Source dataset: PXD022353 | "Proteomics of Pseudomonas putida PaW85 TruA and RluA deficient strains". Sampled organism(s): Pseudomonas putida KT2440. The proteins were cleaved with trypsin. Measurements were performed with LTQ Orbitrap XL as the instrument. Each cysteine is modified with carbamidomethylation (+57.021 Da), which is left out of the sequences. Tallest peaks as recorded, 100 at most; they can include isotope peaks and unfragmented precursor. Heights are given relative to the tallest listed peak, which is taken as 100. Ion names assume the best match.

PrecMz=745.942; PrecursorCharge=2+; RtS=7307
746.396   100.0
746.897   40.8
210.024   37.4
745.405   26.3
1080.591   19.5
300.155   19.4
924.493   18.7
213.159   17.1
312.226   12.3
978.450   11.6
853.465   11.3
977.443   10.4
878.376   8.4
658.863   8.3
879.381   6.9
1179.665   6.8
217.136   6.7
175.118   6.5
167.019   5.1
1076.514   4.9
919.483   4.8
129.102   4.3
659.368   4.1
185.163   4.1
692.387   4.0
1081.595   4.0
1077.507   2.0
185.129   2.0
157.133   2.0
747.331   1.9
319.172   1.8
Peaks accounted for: y1 +R 175.118 | y8 853.465 | y9 +A 924.493 | y11 +GV 1080.591 | y12 +V 1179.665 | b2 +LV 213.159 | b3 +V 312.226 | a2 185.163 | y11 iso1 1081.595
Plausible peptides:
1. LVVVGVAGGNLHSIR (confidence 90%)
Theoretical neutral mass: 1489.8729 Da
Intensity explained: 24%
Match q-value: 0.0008
From protein: Precorrin-3B C17-methyltransferase (cobJ, Q88DJ9)
Position in protein: 213-227
Order not shown by the fragments: L1-V2, G5-V6, G8-I14